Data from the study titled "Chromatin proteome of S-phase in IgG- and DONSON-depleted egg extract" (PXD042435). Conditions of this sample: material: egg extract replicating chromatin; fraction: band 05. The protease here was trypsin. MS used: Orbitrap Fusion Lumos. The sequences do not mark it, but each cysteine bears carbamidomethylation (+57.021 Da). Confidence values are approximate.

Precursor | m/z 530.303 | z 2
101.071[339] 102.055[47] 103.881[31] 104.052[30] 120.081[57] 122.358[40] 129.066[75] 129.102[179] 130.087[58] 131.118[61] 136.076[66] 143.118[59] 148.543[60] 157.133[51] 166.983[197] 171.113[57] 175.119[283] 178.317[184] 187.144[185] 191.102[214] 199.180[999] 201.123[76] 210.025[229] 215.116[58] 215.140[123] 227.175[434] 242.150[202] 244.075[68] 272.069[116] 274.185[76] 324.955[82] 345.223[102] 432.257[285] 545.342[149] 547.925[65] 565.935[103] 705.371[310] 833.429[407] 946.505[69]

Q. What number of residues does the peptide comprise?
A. Length: 9 residues.

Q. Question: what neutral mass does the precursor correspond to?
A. Neutral mass = 2 × (m/z − 1.00728) = 1058.591 Da.

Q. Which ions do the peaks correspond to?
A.
ion	m/z
y1	175.12
y2	274.19
y3	345.22
y4	432.26
y5	545.34
y6	705.37
y7	833.43
y8	946.51
b2	227.18
a2	199.18
int. AV-CO	143.12
int. AV	171.11
int. LS	201.12
int. LQ	242.15
immonium Q	101.07

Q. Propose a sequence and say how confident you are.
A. {"ILQCLSAVR": 0.99}

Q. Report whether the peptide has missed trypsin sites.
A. Missed sites: 0.